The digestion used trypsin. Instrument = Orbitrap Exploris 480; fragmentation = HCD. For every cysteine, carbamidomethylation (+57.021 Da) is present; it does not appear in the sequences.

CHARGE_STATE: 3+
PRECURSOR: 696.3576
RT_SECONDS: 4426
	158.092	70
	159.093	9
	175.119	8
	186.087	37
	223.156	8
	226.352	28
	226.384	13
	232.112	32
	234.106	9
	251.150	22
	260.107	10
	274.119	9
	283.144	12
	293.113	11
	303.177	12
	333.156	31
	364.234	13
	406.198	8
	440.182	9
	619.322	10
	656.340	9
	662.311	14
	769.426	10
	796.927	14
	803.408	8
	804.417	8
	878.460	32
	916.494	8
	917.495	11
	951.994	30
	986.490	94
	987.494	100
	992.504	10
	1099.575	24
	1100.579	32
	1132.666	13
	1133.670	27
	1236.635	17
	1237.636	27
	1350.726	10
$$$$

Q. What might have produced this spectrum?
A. NAFYEILHLPNLTEEQR [near certain, 99%]

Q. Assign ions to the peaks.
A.
175.119 y1
303.177 y2
662.311 y5
986.490 y8
1099.575 y9
1236.635 y10
186.087 b2
333.156 b3
158.092 a2
364.234 ILH internal
406.198 YEI internal
440.182 FYE internal
987.494 y8 isotope

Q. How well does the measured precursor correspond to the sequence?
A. Compared with the calculated m/z (696.3567), the error amounts to +1.3 ppm.